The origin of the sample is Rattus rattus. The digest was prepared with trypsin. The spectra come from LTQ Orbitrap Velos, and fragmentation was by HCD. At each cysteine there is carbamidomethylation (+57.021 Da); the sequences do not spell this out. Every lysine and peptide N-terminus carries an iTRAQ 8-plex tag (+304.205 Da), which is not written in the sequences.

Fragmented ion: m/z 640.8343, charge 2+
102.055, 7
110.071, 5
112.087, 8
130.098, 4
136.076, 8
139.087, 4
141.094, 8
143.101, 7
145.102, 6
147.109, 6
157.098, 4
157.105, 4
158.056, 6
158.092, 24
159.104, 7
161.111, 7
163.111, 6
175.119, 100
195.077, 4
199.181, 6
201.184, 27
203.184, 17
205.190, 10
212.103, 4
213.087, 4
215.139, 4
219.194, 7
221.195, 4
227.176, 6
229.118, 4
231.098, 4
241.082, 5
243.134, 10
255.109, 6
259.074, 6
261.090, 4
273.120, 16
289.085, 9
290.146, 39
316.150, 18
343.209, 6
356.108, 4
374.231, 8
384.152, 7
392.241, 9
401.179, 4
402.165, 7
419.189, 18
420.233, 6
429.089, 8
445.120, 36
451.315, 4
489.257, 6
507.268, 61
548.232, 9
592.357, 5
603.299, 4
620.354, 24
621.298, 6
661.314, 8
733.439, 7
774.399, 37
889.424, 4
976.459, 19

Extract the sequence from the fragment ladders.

With m/z 640.8343 and charge 2+, the precursor has a neutral mass of 1279.654 Da.

Starting from water plus a proton (19.018), the y series reads from the C-terminus:
y1 175.119: +156.101 = R
y2 290.146: +115.027 = D
y3 419.189: +129.043 = E
y4 548.232: +129.043 = E
y5 661.314: +113.082 = L/I
y6 774.399: +113.085 = L/I
y7 889.424: +115.025 = D
Beyond the last y ion, up to the whole peptide (MH+): 391.24 = S with the terminal +304.21

b series, N-terminal residue first, counted from a proton (1.007):
b1 392.241: +391.234 = S with the terminal +304.21
b2 507.268: +115.027 = D
b3 620.354: +113.086 = L/I
b4 733.439: +113.085 = L/I

The peptide matched here is SDLLEEDR; its mass is calculated as 1279.656 Da. Caveat: nothing in these steps tells L from I.

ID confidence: secure, 99%
Identified fragments: 102.055 is imm E, 112.087 is imm R-NH3, 157.105 is y1-H2O, 158.092 is y1-NH3, 175.119 is y1, 199.181 is int. LL-CO, 215.139 is int. LE-CO, 227.176 is int. LL, 229.118 is int. DL, 243.134 is int. LE, 273.120 is y2-NH3, 290.146 is y2, 392.241 is b1, 401.179 is y3-H2O, 402.165 is y3-NH3, 419.189 is y3, 489.257 is b2-H2O, 507.268 is b2, 548.232 is y4, 592.357 is a3, 620.354 is b3, 661.314 is y5, 733.439 is b4, 774.399 is y6, 889.424 is y7